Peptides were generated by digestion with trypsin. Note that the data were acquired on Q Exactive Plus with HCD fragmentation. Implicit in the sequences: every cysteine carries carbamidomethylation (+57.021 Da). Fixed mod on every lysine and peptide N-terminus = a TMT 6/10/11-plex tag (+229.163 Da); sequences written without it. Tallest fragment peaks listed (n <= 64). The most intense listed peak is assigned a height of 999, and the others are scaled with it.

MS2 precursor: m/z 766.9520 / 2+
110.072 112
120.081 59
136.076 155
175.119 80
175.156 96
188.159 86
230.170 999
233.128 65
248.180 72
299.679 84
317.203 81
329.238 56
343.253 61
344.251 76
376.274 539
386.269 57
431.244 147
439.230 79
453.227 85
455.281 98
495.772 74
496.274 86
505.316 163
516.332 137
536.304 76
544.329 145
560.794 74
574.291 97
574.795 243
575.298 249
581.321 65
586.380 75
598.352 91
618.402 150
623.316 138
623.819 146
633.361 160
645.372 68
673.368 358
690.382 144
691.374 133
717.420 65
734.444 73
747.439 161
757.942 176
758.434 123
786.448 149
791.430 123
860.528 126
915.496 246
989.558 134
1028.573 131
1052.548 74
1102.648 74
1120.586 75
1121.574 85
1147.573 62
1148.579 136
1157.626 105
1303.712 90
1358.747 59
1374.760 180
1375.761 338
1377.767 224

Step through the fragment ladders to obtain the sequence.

The precursor, m/z 766.9520 with charge state 2+, has neutral mass 1531.889 Da.

y ladder as read from the C-terminus, with water plus a proton (19.018) as the base:
y1 376.274: +357.256 = K(+229.16)
y2 505.316: +129.042 = E
y3 618.402: +113.086 = L/I
y4 747.439: +129.037 = E
y5 860.528: +113.089 = L/I
y6 989.558: +129.030 = E
y7 1102.648: +113.090 = L/I
Interval from the last y ion to the full peptide (MH+): 430.25 = possibly N + S, after taking off the terminal +229.16

b series | from N-terminus | start H+ (1.007):
b1 317.203: +316.196 = S with the terminal +229.16
b2 431.244: +114.041 = N
b3 544.329: +113.085 = L/I
b4 673.368: +129.039 = E
b5 786.448: +113.080 = L/I
b6 915.496: +129.048 = E
b7 1028.573: +113.077 = L/I
b8 1157.626: +129.053 = E
Delta (MH+ - H2O - last b): 357.26 = K(+229.16)

So the match is SNLEIEIEK, and its mass works out to 1531.886 Da. The masses do not tell L from I, so that choice is not read from the ladders.

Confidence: near certain, 99%
Identified fragments: whole tag = 230.170, y1 = 376.274, b4 = 673.368, b6 = 915.496, parent-H2O²⁺ = 757.942, y2 = 505.316, y4 = 747.439, y3 = 618.402, b5 = 786.448, b2 = 431.244, b3 = 544.329, a3 = 516.332, y6 = 989.558, b7 = 1028.573, y5 = 860.528, parent-NH3²⁺ = 758.434, b8 = 1157.626, b1 = 317.203, y7 = 1102.648, a4 = 645.372